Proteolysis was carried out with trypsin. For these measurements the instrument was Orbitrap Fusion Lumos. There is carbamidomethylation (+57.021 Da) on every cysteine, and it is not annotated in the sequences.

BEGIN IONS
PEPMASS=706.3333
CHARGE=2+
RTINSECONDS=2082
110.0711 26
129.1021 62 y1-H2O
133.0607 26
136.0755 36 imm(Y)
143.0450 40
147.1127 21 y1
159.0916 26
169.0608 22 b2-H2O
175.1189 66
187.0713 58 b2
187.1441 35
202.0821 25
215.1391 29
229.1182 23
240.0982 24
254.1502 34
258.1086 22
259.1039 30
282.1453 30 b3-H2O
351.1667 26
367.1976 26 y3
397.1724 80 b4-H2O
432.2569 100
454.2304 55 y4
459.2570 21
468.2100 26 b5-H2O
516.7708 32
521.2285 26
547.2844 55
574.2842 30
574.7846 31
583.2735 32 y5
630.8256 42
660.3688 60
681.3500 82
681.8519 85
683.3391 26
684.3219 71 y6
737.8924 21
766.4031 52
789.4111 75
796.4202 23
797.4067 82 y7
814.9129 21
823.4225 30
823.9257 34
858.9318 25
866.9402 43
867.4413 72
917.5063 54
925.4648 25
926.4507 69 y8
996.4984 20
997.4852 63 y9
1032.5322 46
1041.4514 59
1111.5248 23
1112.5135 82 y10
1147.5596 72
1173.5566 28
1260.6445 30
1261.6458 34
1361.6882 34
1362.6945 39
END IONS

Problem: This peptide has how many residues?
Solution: Residue count: 13.

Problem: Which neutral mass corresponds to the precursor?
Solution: (m/z − 1.00728) × 2 = 1410.652 Da.

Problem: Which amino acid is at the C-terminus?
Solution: Lysine, symbol K.

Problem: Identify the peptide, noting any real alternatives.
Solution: EGLDAELTQ[Deamidated]SGYK (0.99)

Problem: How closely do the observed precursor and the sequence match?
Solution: The calculated m/z is 706.3330, so the error is +0.4 ppm.

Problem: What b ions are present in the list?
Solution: b2.

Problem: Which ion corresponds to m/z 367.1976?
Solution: That peak, m/z 367.1976, is y3: the last 3 residues (GYK), charge 1+.

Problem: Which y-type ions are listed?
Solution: y1, y3, y4, y5, y6, y7, y8, y9 and y10.